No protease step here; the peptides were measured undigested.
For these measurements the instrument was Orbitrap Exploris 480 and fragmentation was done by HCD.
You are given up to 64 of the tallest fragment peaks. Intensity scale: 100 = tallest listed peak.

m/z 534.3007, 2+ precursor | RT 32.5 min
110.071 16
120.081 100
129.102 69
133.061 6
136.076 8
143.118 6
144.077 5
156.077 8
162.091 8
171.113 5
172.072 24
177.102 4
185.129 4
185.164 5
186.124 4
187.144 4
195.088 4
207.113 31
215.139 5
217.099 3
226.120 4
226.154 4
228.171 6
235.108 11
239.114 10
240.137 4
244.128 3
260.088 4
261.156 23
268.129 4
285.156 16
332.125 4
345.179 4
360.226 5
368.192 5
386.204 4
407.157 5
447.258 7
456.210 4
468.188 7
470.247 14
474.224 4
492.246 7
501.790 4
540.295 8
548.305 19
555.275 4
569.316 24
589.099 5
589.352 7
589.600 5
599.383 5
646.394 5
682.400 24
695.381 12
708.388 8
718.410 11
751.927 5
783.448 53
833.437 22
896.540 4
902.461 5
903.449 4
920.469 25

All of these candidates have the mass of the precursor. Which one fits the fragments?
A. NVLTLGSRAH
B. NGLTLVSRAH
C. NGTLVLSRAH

Pick B, NGLTLVSRAH. Matched b and y ion counts: 2 for A, 9 for B and 6 for C.

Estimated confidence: 99%
Fragment assignments:
110.071  imm. H
144.077  a2
156.077  y1
172.072  b2
268.129  b3-NH3
285.156  b3
368.192  b4-H2O
386.204  b4
470.247  y4
569.316  y5
682.400  y6
783.448  y7
896.540  y8
Another precursor seems to contribute: FSDGITSVKN (2+, m/z 534.27): y1 133.061, b2 235.108, y2 261.156, y3 360.226, b4 407.157, y4 447.258, y5 548.305, y7 718.410, y8 833.437, y9 920.469